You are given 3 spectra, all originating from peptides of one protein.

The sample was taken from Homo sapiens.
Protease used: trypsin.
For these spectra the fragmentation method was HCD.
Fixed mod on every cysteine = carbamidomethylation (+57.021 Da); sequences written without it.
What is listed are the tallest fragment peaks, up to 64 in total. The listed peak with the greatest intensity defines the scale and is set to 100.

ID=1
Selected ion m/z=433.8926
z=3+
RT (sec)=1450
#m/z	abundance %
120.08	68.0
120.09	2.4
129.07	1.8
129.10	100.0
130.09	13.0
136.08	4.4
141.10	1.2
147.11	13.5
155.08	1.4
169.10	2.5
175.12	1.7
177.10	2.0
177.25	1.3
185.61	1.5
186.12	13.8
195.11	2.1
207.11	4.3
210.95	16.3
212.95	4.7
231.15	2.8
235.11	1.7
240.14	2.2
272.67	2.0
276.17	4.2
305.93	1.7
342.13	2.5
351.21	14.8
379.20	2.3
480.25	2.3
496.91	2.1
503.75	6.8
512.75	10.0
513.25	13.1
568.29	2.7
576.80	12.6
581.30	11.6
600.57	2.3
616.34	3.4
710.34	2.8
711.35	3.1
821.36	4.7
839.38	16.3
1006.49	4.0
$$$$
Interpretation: FKGKEETEGFK 99%
Identified fragments:
  120.08 immonium F
  129.10 y1-H2O+
  130.09 y1-NH3+
  147.11 y1+
  186.12 int(KG)
  231.15 b4++
  276.17 b2+
  351.21 y3+
  480.25 y4+
  503.75 b9++
  512.75 y9++
  568.29 y10-NH3++
  576.80 y10++
  581.30 y5+
  710.34 y6+
  821.36 y7-H2O+
  839.38 y7+
  1006.49 b9+

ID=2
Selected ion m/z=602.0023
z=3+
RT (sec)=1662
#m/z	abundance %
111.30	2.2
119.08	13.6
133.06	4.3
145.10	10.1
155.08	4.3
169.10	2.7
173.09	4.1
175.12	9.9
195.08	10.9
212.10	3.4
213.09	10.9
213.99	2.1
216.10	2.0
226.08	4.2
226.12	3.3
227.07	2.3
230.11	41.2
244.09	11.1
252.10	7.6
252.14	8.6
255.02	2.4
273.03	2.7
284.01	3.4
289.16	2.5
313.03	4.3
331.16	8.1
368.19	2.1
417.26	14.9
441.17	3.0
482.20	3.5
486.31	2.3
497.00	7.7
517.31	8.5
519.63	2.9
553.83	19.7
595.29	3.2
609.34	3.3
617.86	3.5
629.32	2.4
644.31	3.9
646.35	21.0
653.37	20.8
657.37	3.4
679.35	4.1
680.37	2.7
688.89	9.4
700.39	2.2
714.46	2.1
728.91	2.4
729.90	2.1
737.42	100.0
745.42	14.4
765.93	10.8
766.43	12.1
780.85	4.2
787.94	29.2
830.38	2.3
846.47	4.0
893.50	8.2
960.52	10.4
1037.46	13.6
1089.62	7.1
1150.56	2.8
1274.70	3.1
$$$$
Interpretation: TQTPAAQPVPRPVSQAR 99%
Identified fragments:
  169.10 int(PA)
  175.12 y1+
  212.10 b2-H2O+
  213.09 b2-NH3+
  216.10 int(SQ)
  226.12 int(QP)
  230.11 b2+
  331.16 b3+
  368.19 int(PAAQ)
  553.83 y10++
  609.34 y11-NH3++
  617.86 y11++
  653.37 y12++
  657.37 y6+
  688.89 y13++
  728.91 y14-NH3++
  737.42 y14++
  787.94 y15++
  893.50 y8-NH3+
  1089.62 y10-NH3+

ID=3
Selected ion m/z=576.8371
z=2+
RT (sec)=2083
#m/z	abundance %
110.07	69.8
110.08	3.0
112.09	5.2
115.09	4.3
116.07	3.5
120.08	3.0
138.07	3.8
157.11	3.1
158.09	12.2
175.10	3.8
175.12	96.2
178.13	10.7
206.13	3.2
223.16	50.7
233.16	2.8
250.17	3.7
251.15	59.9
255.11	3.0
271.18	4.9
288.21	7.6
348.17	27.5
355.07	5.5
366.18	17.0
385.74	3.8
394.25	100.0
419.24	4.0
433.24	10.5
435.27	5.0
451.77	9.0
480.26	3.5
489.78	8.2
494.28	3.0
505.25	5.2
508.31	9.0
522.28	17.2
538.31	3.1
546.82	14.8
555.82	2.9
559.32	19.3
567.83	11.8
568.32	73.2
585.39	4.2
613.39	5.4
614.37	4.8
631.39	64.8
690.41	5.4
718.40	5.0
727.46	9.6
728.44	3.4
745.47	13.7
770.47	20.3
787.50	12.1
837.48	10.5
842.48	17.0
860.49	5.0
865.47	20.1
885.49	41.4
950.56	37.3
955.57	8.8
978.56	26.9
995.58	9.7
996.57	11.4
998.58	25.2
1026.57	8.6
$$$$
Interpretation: HLDRPVFLR 99%
Identified fragments:
  110.07 immonium H
  112.09 immonium R-NH3
  120.08 immonium F
  157.11 y1-H2O+
  158.09 y1-NH3+
  175.12 y1+
  223.16 a2+
  251.15 b2+
  271.18 y2-NH3+
  288.21 y2+
  348.17 b3-H2O+
  366.18 b3+
  385.74 y6-NH3++
  394.25 y6++
  433.24 b7++
  435.27 y3+
  451.77 y7++
  489.78 b8++
  505.25 b4-NH3+
  508.31 y8++
  522.28 b4+
  567.83 p-H2O++
  568.32 p-NH3++
  614.37 y5-NH3+
  631.39 y5+
  690.41 a6+
  718.40 b6+
  770.47 y6-NH3+
  787.50 y6+
  837.48 a7+
  865.47 b7+
  885.49 y7-NH3+
  950.56 a8+
  978.56 b8+
  998.58 y8-NH3+

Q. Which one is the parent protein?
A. Parafibromin (CDC73, Q6P1J9).

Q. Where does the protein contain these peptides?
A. FKGKEETEGFK (298-308), TQTPAAQPVPRPVSQAR (332-348), HLDRPVFLR (505-513).

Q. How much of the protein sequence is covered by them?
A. 37 of 531 amino acid residues (7%).